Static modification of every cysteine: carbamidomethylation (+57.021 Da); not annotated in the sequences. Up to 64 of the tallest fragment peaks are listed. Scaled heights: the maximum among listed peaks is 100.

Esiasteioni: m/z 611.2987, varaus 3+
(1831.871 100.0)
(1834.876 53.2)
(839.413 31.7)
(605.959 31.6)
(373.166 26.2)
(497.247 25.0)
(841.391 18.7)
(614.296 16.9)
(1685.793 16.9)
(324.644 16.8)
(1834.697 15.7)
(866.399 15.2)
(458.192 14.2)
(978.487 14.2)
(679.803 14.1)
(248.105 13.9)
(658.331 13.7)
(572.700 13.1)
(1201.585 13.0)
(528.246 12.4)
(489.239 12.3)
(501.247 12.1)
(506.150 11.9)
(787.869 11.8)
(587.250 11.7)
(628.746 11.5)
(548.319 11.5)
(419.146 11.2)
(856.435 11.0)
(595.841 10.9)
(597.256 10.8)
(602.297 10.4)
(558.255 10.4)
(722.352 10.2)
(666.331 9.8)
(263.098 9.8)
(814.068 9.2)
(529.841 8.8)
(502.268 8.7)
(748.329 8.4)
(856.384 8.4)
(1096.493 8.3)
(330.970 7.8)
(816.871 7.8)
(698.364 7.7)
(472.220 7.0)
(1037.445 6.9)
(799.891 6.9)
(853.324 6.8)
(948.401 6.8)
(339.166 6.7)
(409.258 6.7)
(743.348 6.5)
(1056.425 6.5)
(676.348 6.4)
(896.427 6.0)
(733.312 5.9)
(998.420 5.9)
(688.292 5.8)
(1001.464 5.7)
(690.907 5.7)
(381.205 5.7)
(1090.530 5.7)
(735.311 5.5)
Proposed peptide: KMELEPQHYDVDISK
Estimated probability: 0.99
Formula: C80H126N20O27S
Theoretical neutral mass: 1830.8822 Da
Error: -4.3 ppm
Bond coverage: 9 of 14
From protein: Pleckstrin homology domain-containing family A member 6 (Plekha6, Q7TQG1)
Residues: 1027-1041
Protein's organism: Mus musculus
Neutral mass: 1830.874 Da
Peak labels:
676.348: y(6)
839.413: y(7) +Y
1201.585: y(10) +PQH
722.352: y(12)(2+) +LE
502.268: b(4)
856.435: b(7) +EPQ
497.247: b(8)(2+) +H
743.348: b(12)(2+)
799.891: b(13)(2+) +I
1685.793: b(14) +S
658.331: y(6)-H2O
614.296: b(5)-NH3

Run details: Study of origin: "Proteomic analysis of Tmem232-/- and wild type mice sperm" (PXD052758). The sample originates from Mus musculus. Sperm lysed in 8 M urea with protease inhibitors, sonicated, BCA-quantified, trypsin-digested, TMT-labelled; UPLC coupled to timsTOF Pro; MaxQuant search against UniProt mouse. Conditions of this sample: material: sperm from caudal epididymis; time: 8 weeks old; multiplexed genotypes: Tmem232 knockout and wild type. The digestion used trypsin. The data come from timsTOF Pro. The software merged each recognised isotope cluster into one peak at charge 1.